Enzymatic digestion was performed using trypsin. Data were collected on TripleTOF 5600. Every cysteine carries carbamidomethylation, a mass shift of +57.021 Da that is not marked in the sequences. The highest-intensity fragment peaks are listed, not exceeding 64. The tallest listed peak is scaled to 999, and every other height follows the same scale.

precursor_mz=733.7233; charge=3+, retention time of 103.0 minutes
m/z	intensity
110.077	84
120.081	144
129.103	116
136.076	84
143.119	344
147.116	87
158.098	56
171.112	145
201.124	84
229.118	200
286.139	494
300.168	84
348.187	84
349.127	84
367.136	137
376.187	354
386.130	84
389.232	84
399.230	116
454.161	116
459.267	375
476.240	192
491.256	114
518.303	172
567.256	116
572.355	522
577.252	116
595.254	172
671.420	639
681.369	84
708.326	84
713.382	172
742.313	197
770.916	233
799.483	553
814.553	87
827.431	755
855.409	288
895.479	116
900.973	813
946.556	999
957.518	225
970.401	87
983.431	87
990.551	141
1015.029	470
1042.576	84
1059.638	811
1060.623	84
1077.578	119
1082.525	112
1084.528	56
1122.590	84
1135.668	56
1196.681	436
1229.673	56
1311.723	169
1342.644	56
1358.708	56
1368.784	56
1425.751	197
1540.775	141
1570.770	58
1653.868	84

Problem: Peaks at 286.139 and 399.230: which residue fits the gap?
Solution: The gap comes to 113.091. The residue that fits is leucine or isoleucine (L/I), residue mass 113.084.

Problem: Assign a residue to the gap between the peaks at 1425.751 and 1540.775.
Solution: Gap of 115.024 observed, consistent with residue mass 115.027 for aspartate (D).

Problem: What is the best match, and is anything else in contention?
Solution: AVDLFLDNDHLFQVLGNLR
Estimated confidence: 99%

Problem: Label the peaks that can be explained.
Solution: 120.081 (Imm-F), 143.119 (a2), 171.112 (b2), 201.124 (int. DL-CO), 229.118 (int. DL), 286.139 (b3), 367.136 (int. NDH), 376.187 (int. DLF), 399.230 (b4), 459.267 (y4), 572.355 (y5), 671.420 (y6), 713.382 (y12^2), 799.483 (y7), 827.431 (y14^2), 900.973 (y15^2), 946.556 (y8), 957.518 (y16^2), 1015.029 (y17^2), 1059.638 (y9), 1196.681 (y10), 1311.723 (y11), 1425.751 (y12), 1540.775 (y13), 1653.868 (y14)

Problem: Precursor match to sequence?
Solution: The calculated m/z is 733.7234, so the error is -0.2 ppm.

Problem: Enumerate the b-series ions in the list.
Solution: b2, b3 and b4.

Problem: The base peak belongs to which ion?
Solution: m/z 946.556 is y8: the last 8 residues (FQVLGNLR), charge 1+.

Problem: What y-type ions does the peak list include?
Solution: y4, y5, y6, y7, y8, y9, y10, y11, y12, y13, y14, y15, y16 and y17.